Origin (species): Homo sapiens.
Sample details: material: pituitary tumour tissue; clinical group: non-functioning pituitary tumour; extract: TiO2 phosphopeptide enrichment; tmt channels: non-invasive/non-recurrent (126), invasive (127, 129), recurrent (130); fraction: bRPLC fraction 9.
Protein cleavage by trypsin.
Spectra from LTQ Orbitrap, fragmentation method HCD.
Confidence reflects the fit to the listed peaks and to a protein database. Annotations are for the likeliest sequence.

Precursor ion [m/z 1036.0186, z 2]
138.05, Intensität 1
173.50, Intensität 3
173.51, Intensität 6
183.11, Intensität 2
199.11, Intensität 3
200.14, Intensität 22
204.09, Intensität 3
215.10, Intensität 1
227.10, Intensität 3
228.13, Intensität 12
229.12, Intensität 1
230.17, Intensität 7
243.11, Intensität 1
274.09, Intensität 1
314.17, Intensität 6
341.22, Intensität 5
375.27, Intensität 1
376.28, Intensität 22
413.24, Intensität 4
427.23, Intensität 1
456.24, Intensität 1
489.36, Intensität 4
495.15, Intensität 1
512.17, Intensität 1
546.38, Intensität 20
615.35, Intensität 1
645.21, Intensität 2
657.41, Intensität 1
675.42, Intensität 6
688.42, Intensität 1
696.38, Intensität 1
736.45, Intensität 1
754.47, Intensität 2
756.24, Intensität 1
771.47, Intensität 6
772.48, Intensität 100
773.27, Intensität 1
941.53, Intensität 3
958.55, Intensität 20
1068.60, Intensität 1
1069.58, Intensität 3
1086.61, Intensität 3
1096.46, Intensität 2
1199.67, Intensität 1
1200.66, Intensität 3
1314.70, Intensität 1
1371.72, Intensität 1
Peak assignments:
PE-CO internal 199.11
a2 200.14
PE internal 227.10
b2 228.13
ID internal 229.12
tag ion 230.17
NQ internal 243.11
b3 341.22
y1 376.28
b4 456.24
y2 489.36
y3 546.38
y4-H2O 657.41
y4 675.42
y5-H2O 754.47
y5 772.48
y6-NH3 941.53
y6 958.55
y7-H2O 1068.60
y7-NH3 1069.58
y7 1086.61
y8 1200.66
y9 1314.70
y10 1371.72
Candidates:
1) NLIDEDGNNQWPEGLK[TMT6plex], probability 0.99
Formula: C87[13C]4H140N23[15N]O31
Bond coverage: 13 of 15
Protein: Importin-5 (IPO5, O00410)
Protein's organism: Homo sapiens
Observed mass: 2070.023 Da
Order taken from the database: N1-L2, E5-D6